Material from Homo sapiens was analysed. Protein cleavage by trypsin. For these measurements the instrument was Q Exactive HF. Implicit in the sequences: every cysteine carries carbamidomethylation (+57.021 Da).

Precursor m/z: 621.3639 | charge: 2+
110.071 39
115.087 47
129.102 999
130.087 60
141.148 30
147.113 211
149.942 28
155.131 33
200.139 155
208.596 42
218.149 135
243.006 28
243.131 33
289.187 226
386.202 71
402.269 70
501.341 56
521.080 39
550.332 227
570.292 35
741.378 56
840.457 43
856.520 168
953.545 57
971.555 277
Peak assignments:
115.087 → a2
129.102 → y1-H2O
130.087 → y1-NH3
147.113 → y1
200.139 → y2-H2O
218.149 → y2
289.187 → y3
386.202 → b4
402.269 → y4
501.341 → y5
550.332 → y11 2+
741.378 → b8
840.457 → b9
856.520 → y9
953.545 → b10
971.555 → y10
Sequence: AAKDGANIVIAAK 99%
PTMs: none
Mass error: -0.6 ppm
Matched intensity: 90%
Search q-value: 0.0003
Taxon: Homo sapiens
Measured neutral mass: 1240.713 Da